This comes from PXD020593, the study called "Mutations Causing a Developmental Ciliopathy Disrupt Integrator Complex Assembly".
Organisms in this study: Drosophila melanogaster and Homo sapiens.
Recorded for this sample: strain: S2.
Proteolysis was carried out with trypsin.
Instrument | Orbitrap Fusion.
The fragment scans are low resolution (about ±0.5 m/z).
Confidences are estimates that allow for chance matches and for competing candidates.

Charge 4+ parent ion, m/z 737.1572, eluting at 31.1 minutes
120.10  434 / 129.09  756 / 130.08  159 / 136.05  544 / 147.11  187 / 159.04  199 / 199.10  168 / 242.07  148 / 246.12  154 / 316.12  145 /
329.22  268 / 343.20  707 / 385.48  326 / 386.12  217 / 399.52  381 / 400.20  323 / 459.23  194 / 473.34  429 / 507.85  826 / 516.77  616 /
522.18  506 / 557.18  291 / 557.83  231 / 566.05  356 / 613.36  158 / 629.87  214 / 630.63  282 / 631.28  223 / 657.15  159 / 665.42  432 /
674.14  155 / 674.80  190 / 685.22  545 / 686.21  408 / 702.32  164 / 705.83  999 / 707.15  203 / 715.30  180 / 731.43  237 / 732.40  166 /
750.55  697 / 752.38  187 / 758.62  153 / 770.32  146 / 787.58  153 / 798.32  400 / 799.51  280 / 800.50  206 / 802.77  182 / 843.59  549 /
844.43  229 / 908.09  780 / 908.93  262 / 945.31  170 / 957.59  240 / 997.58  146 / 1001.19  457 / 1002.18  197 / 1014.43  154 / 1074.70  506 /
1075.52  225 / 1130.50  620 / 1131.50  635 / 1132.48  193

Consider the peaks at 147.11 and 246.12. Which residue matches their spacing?
The distance between the peaks is 99.01, which fits the residue mass of valine (V), 99.07.

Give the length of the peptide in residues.
The peptide is 26 residues long.

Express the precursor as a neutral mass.
2944.600 Da, obtained as 4 × (m/z − 1.00728).

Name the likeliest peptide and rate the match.
IRDHYIFSVESVGALKPDVIFLEAVK, secure, 99%

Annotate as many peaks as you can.
120.10 = imm F, 129.09 = y1-H2O, 136.05 = imm Y, 147.11 = y1, 159.04 = y3^2, 242.07 = a2, 246.12 = y2, 343.20 = b5^2, 473.34 = b7^2, 516.77 = b8^2, 522.18 = b4, 629.87 = y11^2, 631.28 = b10^2, 674.80 = b11^2, 685.22 = b5, 750.55 = y14^2, 752.38 = b13^2, 770.32 = a6, 798.32 = b6, 843.59 = y16^2, 908.09 = y17^2, 945.31 = b7, 957.59 = y18^2, 1001.19 = y19^2, 1014.43 = b18^2 or b8-H2O, 1074.70 = y20^2, 1130.50 = y10, 1131.50 = b9, 1132.48 = b9 iso1

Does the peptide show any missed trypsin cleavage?
1, after R2.

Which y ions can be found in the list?
y1, y2, y3, y10, y11, y14, y16, y17, y18, y19 and y20.